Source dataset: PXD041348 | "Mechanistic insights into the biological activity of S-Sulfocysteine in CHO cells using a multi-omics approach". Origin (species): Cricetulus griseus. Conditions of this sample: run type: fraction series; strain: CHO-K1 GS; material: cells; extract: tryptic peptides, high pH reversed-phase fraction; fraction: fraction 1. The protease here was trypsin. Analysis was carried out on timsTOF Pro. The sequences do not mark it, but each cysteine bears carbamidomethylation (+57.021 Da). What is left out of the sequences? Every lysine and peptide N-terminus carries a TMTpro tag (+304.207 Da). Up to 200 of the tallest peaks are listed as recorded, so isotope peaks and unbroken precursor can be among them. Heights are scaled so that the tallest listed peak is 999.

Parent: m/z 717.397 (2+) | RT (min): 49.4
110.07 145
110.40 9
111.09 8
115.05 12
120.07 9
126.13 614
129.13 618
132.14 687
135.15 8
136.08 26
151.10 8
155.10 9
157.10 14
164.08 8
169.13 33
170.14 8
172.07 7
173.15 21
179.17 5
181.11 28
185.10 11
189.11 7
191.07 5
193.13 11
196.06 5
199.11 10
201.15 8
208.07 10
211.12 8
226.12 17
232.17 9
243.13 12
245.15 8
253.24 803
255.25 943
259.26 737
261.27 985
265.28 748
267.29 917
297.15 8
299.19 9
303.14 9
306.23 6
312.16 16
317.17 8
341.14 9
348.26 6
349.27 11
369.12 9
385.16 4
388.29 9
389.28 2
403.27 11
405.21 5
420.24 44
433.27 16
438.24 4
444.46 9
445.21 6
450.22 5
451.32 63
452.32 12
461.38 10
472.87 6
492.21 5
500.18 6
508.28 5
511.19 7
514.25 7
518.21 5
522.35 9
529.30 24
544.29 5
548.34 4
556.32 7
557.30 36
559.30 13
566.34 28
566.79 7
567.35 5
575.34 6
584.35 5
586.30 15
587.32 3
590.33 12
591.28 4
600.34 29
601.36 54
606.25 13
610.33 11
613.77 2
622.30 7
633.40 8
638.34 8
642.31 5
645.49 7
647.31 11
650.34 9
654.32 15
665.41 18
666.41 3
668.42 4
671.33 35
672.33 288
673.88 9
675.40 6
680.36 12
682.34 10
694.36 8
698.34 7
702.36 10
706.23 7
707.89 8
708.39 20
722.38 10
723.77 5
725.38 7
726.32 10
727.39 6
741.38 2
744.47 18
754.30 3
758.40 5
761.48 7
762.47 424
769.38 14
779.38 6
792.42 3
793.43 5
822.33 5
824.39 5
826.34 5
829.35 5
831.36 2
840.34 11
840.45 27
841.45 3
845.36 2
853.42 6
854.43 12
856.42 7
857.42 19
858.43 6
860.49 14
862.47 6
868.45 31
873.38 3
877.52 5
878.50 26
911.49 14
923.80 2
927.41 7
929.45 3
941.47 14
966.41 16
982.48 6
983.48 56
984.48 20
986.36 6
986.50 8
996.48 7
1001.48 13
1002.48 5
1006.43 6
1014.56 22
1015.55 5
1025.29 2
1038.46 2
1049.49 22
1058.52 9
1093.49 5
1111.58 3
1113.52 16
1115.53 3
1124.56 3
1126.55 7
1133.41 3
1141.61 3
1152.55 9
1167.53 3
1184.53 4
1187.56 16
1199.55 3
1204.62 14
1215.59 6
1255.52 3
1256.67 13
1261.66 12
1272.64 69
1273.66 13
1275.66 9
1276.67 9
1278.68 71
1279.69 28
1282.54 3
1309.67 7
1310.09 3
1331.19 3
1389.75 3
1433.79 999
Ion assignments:
mz,ion
451.32,y1
566.34,y2
665.41,y3
762.47,y4
1014.56,y6
420.24,b1
557.30,b2
672.33,b3
769.38,b4
868.45,b5
983.48,b6
548.34,y2-H2O
654.32,b3-H2O
529.30,a2
840.45,a5
708.39,parent-H2O²⁺
1433.79,parent
110.07,immonium H
126.13,reporter
129.13,reporter
132.14,reporter
135.15,reporter
567.35,y2 iso1
841.45,a5 iso1
984.48,b6 iso1
1015.55,y6 iso1
Putative peptide: DHDPVDK (prob. 98%)
Modified residues: only the fixed ones | Chemical formula: C50[13C]14H102N12[15N]4O20 | Cleavages seen: 6 of 6 | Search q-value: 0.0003 | Peptide ends: one end was not made by the enzyme | Residues whose order the peaks leave open: none